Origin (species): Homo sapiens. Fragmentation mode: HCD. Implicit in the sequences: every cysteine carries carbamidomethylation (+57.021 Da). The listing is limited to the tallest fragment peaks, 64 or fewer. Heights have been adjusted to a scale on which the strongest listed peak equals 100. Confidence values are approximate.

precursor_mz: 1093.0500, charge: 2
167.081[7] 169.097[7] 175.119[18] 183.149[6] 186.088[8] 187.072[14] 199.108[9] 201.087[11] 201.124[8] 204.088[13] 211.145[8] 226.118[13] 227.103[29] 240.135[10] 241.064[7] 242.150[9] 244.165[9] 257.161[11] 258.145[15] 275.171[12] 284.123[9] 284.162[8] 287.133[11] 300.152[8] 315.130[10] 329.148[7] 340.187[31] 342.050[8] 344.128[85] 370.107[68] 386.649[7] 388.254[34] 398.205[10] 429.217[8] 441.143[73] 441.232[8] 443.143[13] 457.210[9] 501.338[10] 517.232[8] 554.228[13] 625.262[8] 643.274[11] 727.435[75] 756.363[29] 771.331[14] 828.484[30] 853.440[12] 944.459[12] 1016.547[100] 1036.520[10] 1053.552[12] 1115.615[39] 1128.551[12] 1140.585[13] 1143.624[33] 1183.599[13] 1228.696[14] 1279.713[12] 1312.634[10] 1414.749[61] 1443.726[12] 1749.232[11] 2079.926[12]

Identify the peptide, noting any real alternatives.
#1 GAGEPMDLGELVGMTPEIIQK, probability 99%

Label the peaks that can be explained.
b3	186.088
y2-H2O	257.161
y2-NH3	258.145
y2	275.171
internal GEP	284.123
a4	287.133
b4	315.130
internal PEI	340.187
internal PMD	344.128
y3	388.254
internal TPEI	441.232
internal PMDL	457.210
y4	501.338
internal PMDLGE	643.274
y6	727.435
b8	771.331
y7	828.484
y9	1016.547
y10	1115.615
y11	1228.696
y13	1414.749

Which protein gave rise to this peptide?
Pre-mRNA-processing factor 19 (PRPF19, Q9UMS4), residues 155 to 175.

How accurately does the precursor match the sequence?
Against the calculated m/z of 1093.0476, the error is +2.2 ppm.

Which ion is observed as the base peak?
m/z 1016.547 represents y9, namely the last 9 residues (GMTPEIIQK), charge 1+.

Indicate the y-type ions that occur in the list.
y2, y3, y4, y6, y7, y9, y10, y11 and y13.